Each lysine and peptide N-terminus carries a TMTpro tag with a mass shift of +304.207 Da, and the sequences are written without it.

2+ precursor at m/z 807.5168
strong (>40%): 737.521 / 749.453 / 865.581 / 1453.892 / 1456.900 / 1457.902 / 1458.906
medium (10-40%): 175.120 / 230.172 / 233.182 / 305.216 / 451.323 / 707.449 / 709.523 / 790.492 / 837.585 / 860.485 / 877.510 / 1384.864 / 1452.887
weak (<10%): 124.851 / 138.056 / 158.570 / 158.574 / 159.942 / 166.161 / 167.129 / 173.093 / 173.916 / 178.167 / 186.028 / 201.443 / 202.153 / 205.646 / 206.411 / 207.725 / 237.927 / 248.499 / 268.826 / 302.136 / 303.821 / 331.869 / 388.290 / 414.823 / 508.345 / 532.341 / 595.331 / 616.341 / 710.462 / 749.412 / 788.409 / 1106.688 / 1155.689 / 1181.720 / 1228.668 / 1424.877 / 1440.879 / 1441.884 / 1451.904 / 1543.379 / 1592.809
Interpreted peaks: 749.453 is y5 | 865.581 is b2 | 737.521 is b1 | 877.510 is y6 | 451.323 is y1 | 860.485 is y6-NH3 | 305.216 is intact tag | 837.585 is a2 | 709.523 is a1 | 1106.688 is b5 | 508.345 is y2
Possible identities:
- KQPGSGK (75%)
- another sequence or form (25%)

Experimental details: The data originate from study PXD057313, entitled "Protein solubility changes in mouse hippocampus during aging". Sample origin: Mus musculus. Sample details: run type: fraction series; material: hippocampus; fraction: 15. Digestion of the proteins employed trypsin. Instrument used: Orbitrap Exploris 480. Fragmentation used: HCD.